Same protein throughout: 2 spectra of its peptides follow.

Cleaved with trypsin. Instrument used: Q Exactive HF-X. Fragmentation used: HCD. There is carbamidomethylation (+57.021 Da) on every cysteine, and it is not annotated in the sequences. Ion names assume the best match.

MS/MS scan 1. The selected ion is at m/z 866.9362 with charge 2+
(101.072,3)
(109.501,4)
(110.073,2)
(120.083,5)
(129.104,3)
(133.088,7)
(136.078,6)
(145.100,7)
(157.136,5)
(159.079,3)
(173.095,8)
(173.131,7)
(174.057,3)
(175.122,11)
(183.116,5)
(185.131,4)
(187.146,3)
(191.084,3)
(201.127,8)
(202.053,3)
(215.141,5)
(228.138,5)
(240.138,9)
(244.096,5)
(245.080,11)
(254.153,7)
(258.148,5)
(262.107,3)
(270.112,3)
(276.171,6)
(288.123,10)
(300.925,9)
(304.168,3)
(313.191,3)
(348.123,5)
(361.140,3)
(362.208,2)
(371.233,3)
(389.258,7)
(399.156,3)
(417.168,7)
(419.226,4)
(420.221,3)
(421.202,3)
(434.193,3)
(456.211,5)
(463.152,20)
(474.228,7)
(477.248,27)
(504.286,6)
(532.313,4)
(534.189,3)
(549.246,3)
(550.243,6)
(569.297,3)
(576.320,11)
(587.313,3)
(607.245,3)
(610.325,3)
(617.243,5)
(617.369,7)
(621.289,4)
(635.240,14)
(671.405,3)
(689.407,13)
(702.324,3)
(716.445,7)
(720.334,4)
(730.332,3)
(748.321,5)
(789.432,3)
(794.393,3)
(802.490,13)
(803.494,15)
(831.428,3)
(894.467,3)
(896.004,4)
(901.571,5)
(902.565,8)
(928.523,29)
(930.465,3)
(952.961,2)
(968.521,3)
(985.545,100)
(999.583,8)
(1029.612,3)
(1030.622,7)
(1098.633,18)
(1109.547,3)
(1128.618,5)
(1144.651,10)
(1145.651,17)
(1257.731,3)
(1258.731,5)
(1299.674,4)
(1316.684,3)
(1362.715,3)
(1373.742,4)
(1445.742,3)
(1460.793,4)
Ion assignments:
| m/z | ion |
|---|---|
| 175.12 | y1 |
| 276.17 | y2 |
| 389.26 | y3 |
| 504.29 | y4 |
| 617.37 | y5 |
| 716.45 | y6 |
| 928.52 | y8 |
| 985.55 | y9 |
| 1098.63 | y10 |
| 1445.74 | y12 |
| 173.10 | b2 |
| 288.12 | b3 |
| 417.17 | b4 |
| 635.24 | b5 |
| 748.32 | b6 |
| 968.52 | y9-NH3 |
| 1299.67 | y11-NH3 |
| 270.11 | b3-H2O |
| 399.16 | b4-H2O |
| 145.10 | a2 |
| 607.25 | a5 |
| 720.33 | a6 |
| 463.15 | DEW(diox) internal |
| 534.19 | ADEW(diox) internal |
Candidates, best first:
- TADEW(diox)IGPDVLDLTR, fairly high

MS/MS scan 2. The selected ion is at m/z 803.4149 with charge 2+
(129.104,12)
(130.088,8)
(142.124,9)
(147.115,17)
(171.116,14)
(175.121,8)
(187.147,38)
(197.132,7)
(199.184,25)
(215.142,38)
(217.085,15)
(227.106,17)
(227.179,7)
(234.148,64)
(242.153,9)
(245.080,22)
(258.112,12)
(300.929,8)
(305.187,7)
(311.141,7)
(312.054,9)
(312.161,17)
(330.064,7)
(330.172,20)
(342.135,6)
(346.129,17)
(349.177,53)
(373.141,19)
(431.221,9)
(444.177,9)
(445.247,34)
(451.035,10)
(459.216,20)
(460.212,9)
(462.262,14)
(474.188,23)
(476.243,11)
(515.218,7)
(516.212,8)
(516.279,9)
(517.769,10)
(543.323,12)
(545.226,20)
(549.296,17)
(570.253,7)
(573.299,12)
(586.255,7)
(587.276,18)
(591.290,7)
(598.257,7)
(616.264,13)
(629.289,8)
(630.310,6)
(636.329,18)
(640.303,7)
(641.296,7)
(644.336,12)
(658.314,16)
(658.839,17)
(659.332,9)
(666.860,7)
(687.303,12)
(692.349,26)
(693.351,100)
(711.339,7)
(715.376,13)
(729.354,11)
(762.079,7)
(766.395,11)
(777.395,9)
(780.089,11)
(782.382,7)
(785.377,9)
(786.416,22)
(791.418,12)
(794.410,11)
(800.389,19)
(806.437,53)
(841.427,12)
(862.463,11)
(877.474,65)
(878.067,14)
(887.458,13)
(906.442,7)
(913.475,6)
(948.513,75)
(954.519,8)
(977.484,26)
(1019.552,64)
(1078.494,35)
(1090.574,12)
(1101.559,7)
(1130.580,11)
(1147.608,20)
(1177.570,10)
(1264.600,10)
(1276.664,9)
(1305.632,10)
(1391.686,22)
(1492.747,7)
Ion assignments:
| m/z | ion |
|---|---|
| 147.12 | y1 |
| 234.15 | y2 |
| 349.18 | y3 |
| 462.26 | y4 |
| 549.30 | y5 |
| 636.33 | y6 |
| 693.35 | y7 |
| 806.44 | y8 |
| 877.47 | y9 |
| 948.51 | y10 |
| 1019.55 | y11 |
| 1147.61 | y12 |
| 1276.66 | y13 |
| 1391.69 | y14 |
| 1492.75 | y15 |
| 215.14 | b2 |
| 330.17 | b3 |
| 459.22 | b4 |
| 587.28 | b5 |
| 658.31 | b6 |
| 729.35 | b7 |
| 800.39 | b8 |
| 913.48 | b9 |
| 129.10 | y1-H2O |
| 130.09 | y1-NH3 |
| 1130.58 | y12-NH3 |
| 197.13 | b2-H2O |
| 312.16 | b3-H2O |
| 570.25 | b5-NH3 |
| 640.30 | b6-H2O |
| 711.34 | b7-H2O |
| 782.38 | b8-H2O |
| 187.15 | a2 |
| 431.22 | a4 |
| 794.41 | parent-H2O^2 |
| 171.12 | LG internal |
| 217.09 | TD internal |
| 242.15 | ALG internal |
| 245.08 | DE internal |
| 258.11 | EQ internal |
| 346.13 | TDE internal |
| 373.14 | DEQ internal |
| 444.18 | DEQA internal |
| 474.19 | TDEQ internal |
Candidates, best first:
- ITDEQAAALGSSLN(deam)SK, high

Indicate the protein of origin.
Coproporphyrin III ferrochelatase (hemH, A0A2X0R689, Brochothrix thermosphacta).

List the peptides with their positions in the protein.
ITDEQAAALGSSLNSK (57-72), TADEWIGPDVLDLTR (225-239).

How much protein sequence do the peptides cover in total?
31 of 310 amino acid residues (10%).